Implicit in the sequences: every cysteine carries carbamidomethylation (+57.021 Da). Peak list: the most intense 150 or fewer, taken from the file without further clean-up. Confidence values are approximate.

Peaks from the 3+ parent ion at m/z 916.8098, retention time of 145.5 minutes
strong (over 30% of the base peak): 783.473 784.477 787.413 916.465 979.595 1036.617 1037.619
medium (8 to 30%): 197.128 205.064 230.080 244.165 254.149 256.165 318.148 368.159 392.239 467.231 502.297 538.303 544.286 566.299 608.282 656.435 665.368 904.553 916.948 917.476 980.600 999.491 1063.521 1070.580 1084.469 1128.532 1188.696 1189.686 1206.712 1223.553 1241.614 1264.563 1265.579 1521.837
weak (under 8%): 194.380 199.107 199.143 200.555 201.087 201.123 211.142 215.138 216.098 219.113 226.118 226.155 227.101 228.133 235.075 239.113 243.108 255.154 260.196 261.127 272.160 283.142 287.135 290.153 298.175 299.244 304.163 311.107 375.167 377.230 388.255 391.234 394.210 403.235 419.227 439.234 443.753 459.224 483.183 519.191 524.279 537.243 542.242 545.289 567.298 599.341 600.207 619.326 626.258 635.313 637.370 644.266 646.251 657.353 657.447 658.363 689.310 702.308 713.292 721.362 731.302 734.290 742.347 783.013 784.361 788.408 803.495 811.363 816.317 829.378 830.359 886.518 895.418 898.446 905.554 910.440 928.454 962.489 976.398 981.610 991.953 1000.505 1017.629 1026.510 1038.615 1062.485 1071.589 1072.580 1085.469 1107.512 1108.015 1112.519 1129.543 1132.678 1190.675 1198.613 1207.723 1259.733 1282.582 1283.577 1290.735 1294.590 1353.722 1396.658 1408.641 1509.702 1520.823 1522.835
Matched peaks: y2 +LK at 260.196, y4 +GA at 388.255, y5 +N at 502.297, y8 +PAI at 783.473, y8++ at 392.239, y10 +PV at 979.595, y11 +G at 1036.617, y13 +GI at 1206.712, b2 +VV at 199.143, b3 +G at 256.165, b4 +Y at 419.227, b5 +F at 566.299, b6 +V at 665.368, b10 at 1084.469, b12 +PT at 1282.582, y12-NH3 at 1132.678, y13-NH3 at 1189.686, b12-H2O at 1264.563, a4 at 391.234, a5 at 538.303, a6 at 637.370, int(PV) at 197.128, int(PT) at 199.107, int(M(ox)G) at 205.064, int(TI) at 215.138, int(IN) at 228.133, int(NGA) at 243.108, int(GPV) at 254.149, int(IM(ox)) at 261.127, int(IM(ox)G) at 318.148, int(GYF) at 368.159, int(M(ox)GIG) at 375.167, int(PTIM(ox)) at 459.224, int(VGYF) at 467.231, int(PAINGA) at 524.279, int(GPV) iso1 at 255.154, b5 iso1 at 567.298, y8 iso1 at 784.477, y10 iso1 at 980.600, y10 iso2 at 981.610, y11 iso1 at 1037.619, y11 iso2 at 1038.615, b10 iso1 at 1085.469, y13 iso1 at 1207.723, b12 iso1 at 1283.577
Call: VVGYFVSGCDPTIM(ox)GIGPVPAINGALK
Conf.: firm
Monoisotopic mass: 2747.4026 Da
Precursor mass error: +1.8 ppm
Matched intensity: 49%
Source protein: 3-ketoacyl-CoA thiolase, mitochondrial (Acaa2, Q8BWT1)
Position in protein: 279-305
Order not fixed by the main ion series: S7-D10, P11-T12, I13-M14, G15-I16, P18-V19, P20-I22, G24-A25, L26-K27
Apparently also in the isolation window: YM(ox)GGFAGNITFPSVILK, charge 2, m/z 915.98; its peaks: b2 at 311.107, y6 at 656.435, y7 at 803.495, y8 at 904.553, y9 at 1017.629, y11 at 1188.696, y12 at 1259.733

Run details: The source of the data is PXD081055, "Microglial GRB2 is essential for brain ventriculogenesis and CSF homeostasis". The biological source of the sample is Mus musculus. Experimental condition: material: whole brain; genotype: wild type (Grb2 fl/fl control). Digested with trypsin. Fragmentation by HCD; spectra measured on Q Exactive Plus.